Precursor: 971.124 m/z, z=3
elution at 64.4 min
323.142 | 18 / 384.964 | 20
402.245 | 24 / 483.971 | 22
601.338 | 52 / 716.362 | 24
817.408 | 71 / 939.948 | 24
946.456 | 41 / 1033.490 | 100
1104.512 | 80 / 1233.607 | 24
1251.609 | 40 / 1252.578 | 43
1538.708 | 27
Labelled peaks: 402.245 [y3], 601.338 [y5], 716.362 [y6], 817.408 [y7], 946.456 [y8], 1033.490 [y9], 1104.512 [y10], 1251.609 [y11], 1538.708 [y14], 939.948 [b18²⁺], 1233.607 [y11-H2O]
Top candidate: KQNQQSAAGQGQFGTEFASETDAQQVR
P(correct): 90%
Not ruled out: none
Molecular formula: C120H187N39O46 | Theoretical neutral mass: 2910.3492 Da | Share of listed intensity explained: 83% | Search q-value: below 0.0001 | Taxon: Bacillus atrophaeus | Order taken from the database: K1-F13, G14-E16, A23-Q24, Q25-R27

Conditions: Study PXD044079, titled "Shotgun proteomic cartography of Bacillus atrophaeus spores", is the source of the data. The sample is from Bacillus atrophaeus ATCC 9372. Experimental condition: strain: ATCC 9372; material: spores; extract: SDS-PAGE single band, trypsin digest. Digested with trypsin. The peptides were measured on Q Exactive HF.